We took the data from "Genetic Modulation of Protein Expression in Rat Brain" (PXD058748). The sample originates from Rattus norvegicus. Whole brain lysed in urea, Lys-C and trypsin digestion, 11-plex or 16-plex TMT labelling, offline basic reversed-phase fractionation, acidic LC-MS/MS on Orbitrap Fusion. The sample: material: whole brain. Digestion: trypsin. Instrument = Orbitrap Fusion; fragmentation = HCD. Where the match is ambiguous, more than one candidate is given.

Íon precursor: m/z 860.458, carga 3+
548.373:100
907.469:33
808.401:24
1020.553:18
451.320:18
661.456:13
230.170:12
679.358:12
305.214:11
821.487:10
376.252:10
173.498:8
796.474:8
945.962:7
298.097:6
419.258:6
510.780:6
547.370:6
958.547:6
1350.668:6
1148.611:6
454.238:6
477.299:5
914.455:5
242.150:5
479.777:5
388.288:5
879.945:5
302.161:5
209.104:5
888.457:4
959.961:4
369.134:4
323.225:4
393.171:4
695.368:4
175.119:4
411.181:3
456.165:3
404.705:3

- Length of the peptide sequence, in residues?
  Residues: 18.

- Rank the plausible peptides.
  [TMTpro]-ATSDEVLQSDLSAHC[Carbamidomethyl]IPK[TMTpro]
Probability: 99%

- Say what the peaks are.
  internal AH (209.104); internal LQ (242.150); internal HC[Carbamidomethyl] (298.097); intact tag (305.214); internal AHC[Carbamidomethyl] (369.134); b(1) (376.252); internal HC[Carbamidomethyl]I (411.181); y(1) (451.320); internal SAHC[Carbamidomethyl] (456.165); b(2) (477.299); y(5)++ (479.777); y(2) (548.373); y(3) (661.456); b(4) (679.358); b(5) (808.401); y(4) (821.487); b(14)++ (879.945); b(6) (907.469); y(5) (958.547); b(15)++ (959.961); b(7) (1020.553); b(8) (1148.611); b(10) (1350.668)

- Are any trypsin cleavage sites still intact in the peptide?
  No.

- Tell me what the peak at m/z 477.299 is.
  The ion at m/z 477.299 is b(2), corresponding to the first 2 residues (AT), charge 1+.